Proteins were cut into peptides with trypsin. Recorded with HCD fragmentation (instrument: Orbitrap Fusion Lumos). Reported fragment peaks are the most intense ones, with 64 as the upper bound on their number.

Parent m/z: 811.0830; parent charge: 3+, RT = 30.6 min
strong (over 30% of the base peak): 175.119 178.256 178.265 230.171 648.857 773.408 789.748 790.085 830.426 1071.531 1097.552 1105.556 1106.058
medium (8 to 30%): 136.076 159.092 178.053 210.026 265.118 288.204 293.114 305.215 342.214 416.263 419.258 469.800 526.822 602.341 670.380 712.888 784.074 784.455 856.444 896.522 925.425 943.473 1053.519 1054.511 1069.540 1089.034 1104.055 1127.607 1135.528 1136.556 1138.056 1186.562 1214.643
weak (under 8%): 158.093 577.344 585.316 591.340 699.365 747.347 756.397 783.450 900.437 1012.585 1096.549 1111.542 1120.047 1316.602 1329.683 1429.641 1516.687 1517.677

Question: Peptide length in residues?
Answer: Number of residues: 15.

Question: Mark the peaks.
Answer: 175.119: y1; 288.204: y2; 416.263: y3; 602.341: y4; 773.408: y6; 1135.528: y9; 419.258: b1; 469.800: b3++; 526.822: b4++; 591.340: b5++; 648.857: b6++; 712.888: b7++; 756.397: b8++; 158.093: y1-NH3; 585.316: y4-NH3; 699.365: y5-NH3; 856.444: y7-CH4SO; 943.473: y8-CH4SO; 1071.531: y9-CH4SO; 1186.562: y10-CH4SO; 1429.641: y12-CH4SO; 1516.687: y13-CH4SO; 789.748: parent-CH4SO+++; 159.092: W immonium; 305.215: intact tag; 790.085: parent-CH4SO+++ 13C

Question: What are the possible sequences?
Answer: (tmtpro)-NK(tmtpro)SNEDQSM(ox)GNWQIR (99%)

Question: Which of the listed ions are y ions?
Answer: y1, y2, y3, y4, y6 and y9.

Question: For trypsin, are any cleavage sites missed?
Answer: 1 altogether: after K2.

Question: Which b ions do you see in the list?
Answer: b1, b3, b4, b5, b6, b7 and b8.